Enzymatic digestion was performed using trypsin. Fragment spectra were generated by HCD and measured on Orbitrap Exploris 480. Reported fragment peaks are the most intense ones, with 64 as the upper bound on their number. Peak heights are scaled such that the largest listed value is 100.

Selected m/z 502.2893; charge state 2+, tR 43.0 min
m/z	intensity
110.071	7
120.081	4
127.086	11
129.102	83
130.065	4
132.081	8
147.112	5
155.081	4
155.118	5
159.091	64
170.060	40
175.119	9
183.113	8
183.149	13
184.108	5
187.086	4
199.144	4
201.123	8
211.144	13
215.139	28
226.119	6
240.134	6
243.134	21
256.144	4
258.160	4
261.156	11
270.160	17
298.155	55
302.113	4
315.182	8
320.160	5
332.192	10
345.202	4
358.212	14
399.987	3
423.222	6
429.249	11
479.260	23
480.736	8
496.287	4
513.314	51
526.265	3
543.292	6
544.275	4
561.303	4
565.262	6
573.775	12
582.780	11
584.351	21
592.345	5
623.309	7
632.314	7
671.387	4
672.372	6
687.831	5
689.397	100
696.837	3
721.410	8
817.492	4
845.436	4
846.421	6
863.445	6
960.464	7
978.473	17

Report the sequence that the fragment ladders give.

Since the precursor at m/z 502.2893 has charge 2+, its neutral mass is 1002.564 Da.

For the y series, read from the C-terminus and start from water plus a proton (19.018):
y1 147.112: +128.094 = K
y2 261.156: +114.044 = N
y3 332.192: +71.036 = A
y4 479.260: +147.068 = F
y5 592.345: +113.085 = L/I
y6 689.397: +97.052 = P
y7 817.492: +128.095 = K
Remainder from the last y ion to MH+: 186.08 = W

The spectrum matches WKPIFANK, whose calculated mass is 1002.565 Da. These steps cannot tell L from I.

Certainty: near certain, 99%
Peaks accounted for: 120.081: imm F | 129.102: y1-18 | 147.112: y1 | 159.091: imm W | 240.134: y4^2 | 261.156: y2 | 298.155: b2-17 | 315.182: b2 | 332.192: y3 | 345.202: y6^2 | 358.212: internal-PIF | 429.249: internal-PIFA | 479.260: y4 | 543.292: internal-PIFAN | 592.345: y5 | 672.372: y6-17 | 689.397: y6 | 817.492: y7